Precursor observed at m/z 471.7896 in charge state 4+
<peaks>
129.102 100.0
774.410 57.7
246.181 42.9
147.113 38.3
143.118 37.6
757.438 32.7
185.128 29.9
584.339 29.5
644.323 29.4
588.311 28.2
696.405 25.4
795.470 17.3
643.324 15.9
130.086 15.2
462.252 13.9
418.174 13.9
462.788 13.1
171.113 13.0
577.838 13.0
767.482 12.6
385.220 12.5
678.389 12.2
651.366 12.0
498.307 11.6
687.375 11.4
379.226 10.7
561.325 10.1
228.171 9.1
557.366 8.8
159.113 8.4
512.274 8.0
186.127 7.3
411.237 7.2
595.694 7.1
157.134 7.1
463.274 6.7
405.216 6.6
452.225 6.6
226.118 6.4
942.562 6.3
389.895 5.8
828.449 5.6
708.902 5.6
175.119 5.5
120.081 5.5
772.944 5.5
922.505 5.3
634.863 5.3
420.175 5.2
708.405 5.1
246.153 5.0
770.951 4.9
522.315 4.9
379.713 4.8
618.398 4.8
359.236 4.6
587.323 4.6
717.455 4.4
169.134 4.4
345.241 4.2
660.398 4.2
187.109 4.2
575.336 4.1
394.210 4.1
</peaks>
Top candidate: VKIKFTPQGKPVVTDVK (0.99)
Calculated monoisotopic mass: 1883.1244 Da
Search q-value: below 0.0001
Taxon: Akkermansia muciniphila
Order taken from the database: I3-K4, P7-Q8, G9-K10, T14-D15
Fragment ions:
  147.113 y1
  246.181 y2
  462.252 y4
  561.325 y5
  660.398 y6
  757.438 y7
  379.226 y7(2+)
  584.339 y11(2+)
  389.895 y11(3+)
  634.863 y12(2+)
  708.405 y13(2+)
  595.694 y16(3+)
  228.171 b2
  717.455 b6
  359.236 b6(2+)
  942.562 b8
  129.102 y1-H2O
  130.086 y1-NH3
  575.336 y11-H2O(2+)
  462.788 b8-H2O(2+)
  463.274 b8-NH3(2+)
  411.237 int(PQGK)
  512.274 int(PVVTD)
  120.081 imm. F
  708.902 y13(2+) M+1
Another precursor seems to contribute: RLDLPTVK, 2+, precursor 471.29. Ions: b3 385.220, y5 557.366, b6 696.405, b7 795.470

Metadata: Biological source: Akkermansia muciniphila ATCC BAA-835. Experimental condition: strain: MucT (ATCC BAA-835); material: cells; medium: basal medium; treatment: vehicle control; time: 21 h. Peptides were generated by digestion with trypsin. Note that the data were acquired on Orbitrap Exploris 480 with HCD fragmentation.